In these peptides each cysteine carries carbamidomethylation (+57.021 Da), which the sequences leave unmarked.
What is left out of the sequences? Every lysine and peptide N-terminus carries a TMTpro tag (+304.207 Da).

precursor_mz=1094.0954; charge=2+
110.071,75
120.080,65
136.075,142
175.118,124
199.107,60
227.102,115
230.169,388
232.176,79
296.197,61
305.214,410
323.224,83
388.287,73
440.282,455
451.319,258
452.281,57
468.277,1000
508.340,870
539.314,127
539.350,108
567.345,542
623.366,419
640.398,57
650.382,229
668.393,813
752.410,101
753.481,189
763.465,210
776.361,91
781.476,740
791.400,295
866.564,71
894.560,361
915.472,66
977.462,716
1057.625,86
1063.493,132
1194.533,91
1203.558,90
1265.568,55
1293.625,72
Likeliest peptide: YVTLIYTNYEN[+0.9840]GK, probability 0.99
Modified residues: deamidation on N11
Molecular formula: C89[13C]14H157N17[15N]4O30
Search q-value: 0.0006
Order not shown by the fragments: T7-N8
Fragment annotation:
136.08 Y immonium
305.21 intact tag
440.28 a1
451.32 y1
468.28 b1
508.34 y2
539.35 a2
567.35 b2
623.37 y3
640.40 a3
650.38 b3-18
668.39 b3
752.41 y4
753.48 a4
763.47 b4-18
781.48 b4
866.56 a5
894.56 b5
915.47 y5
1057.63 b6
1293.63 y8

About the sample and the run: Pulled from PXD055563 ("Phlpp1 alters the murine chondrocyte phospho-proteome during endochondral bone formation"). The sample analysed here came from Mus musculus. Conditions of this sample: material: chondrocytes; extract: total protein (unenriched); fraction: 01. Peptides were generated by digestion with trypsin. MS instrument: Orbitrap Fusion Lumos.